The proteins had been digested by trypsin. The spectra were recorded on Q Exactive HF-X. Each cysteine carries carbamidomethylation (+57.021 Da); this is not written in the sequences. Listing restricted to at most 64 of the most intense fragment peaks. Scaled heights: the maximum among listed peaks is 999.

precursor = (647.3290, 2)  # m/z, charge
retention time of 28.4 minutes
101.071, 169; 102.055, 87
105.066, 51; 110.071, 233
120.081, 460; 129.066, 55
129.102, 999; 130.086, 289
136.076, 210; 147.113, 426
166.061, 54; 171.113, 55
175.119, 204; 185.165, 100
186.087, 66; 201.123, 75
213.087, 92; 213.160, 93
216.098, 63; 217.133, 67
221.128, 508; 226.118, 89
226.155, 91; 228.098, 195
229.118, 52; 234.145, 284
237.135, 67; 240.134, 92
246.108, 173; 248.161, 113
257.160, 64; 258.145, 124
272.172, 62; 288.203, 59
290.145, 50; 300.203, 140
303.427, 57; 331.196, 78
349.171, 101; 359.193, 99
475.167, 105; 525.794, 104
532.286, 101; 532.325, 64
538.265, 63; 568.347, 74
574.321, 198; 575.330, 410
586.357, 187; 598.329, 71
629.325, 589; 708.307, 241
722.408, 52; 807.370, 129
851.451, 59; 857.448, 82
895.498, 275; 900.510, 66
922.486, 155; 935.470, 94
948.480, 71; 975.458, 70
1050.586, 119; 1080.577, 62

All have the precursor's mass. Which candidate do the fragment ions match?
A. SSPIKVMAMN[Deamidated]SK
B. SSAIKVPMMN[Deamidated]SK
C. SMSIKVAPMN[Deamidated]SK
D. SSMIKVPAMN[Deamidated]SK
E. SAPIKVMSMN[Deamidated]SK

B fits best.

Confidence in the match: 0.98
Annotated peaks:
129.102,y1-H2O
147.113,y1
130.086,y1-NH3
234.145,y2
708.307,y6
228.098,b3-H2O
586.357,b6
246.108,b3
807.370,y7
475.167,PMMN[Deamidated] internal
349.171,y3
359.193,b4
935.470,y8
331.196,a4
568.347,b6-H2O